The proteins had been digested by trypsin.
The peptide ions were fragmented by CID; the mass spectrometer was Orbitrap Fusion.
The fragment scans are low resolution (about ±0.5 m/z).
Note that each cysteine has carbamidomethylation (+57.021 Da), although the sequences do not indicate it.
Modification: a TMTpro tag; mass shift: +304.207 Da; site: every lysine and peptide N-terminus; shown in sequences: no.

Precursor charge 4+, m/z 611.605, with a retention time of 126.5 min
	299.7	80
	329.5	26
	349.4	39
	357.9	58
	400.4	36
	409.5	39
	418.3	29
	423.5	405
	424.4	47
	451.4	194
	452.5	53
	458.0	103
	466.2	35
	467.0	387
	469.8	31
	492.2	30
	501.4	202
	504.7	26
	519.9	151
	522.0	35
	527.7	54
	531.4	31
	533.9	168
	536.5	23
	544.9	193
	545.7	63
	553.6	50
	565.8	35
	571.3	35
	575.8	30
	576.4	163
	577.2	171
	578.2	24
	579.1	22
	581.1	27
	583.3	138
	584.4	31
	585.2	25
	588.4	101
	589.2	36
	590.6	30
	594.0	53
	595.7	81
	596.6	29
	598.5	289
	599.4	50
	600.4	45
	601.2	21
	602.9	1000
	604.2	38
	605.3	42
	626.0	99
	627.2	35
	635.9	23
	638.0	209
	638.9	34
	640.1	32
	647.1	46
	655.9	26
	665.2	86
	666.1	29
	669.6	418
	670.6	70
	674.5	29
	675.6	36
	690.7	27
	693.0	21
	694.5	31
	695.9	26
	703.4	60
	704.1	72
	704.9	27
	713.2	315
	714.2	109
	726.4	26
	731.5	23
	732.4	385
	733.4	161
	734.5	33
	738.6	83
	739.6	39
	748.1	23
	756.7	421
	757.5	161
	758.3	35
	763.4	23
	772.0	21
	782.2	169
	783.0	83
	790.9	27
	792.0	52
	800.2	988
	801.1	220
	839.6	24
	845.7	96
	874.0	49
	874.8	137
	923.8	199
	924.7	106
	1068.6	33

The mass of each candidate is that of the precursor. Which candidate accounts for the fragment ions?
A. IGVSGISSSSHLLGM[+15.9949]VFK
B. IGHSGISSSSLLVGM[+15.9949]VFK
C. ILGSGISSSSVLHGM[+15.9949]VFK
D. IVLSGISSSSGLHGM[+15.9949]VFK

(C)
Compare the matched b and y ions: 12 for A, 14 for B, 25 for C and 13 for D.

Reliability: secure
Annotated peaks: 800.2 y12²⁺, 756.7 y11²⁺, 669.6 y9²⁺, 467.0 b7²⁺, 732.4 b5, 713.2 y10²⁺, 598.5 y2, 638.0 b11-H2O²⁺, 923.8 b16²⁺, 451.4 y1, 544.9 b9-H2O²⁺, 533.9 y12³⁺, 576.4 y7²⁺, 733.4 b5+i, 519.9 y6²⁺, 588.4 b3, 626.0 y8²⁺, 845.7 b6, 299.7 y2²⁺, 452.5 y1+i, 599.4 y2+i, 589.2 b3+i, 675.6 b4, 531.4 b2, 418.3 b1